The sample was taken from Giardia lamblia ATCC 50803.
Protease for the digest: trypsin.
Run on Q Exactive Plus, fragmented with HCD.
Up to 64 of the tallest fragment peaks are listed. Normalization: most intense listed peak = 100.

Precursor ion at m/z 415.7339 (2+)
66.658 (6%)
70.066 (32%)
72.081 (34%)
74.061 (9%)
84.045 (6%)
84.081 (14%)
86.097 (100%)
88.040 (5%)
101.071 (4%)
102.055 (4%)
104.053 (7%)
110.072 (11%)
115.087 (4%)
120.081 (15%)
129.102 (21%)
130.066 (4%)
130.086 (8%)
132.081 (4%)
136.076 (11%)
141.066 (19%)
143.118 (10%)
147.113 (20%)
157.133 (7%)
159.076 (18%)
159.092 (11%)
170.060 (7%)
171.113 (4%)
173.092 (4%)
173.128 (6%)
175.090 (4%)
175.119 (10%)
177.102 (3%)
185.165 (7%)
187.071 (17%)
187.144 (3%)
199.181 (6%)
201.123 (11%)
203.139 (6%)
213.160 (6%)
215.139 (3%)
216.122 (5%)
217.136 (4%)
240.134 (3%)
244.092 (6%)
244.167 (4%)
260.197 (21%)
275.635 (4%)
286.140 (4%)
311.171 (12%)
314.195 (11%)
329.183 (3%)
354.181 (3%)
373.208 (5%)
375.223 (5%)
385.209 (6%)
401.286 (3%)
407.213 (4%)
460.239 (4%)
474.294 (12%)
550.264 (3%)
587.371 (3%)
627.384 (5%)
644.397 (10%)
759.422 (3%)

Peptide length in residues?
The peptide has 8 residues.

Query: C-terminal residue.
Lysine, symbol K.

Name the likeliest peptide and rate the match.
ADGLVDIK
Conf.: firm

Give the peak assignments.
{"imm(V)": 72.081, "imm(K-17)": 84.081, "imm(L/I)": 86.097, "imm(D)": 88.040, "y1-18": 129.102, "y1-17": 130.086, "int GL-28": 143.118, "y1": 147.113, "a2": 159.076, "int GL": 171.113, "int LV-28": 185.165, "b2": 187.071, "int LV": 213.160, "b3": 244.092, "y2": 260.197, "int DGL": 286.140, "y3": 375.223, "int DGLV": 385.209, "y4": 474.294, "y5": 587.371, "y6": 644.397, "y7": 759.422}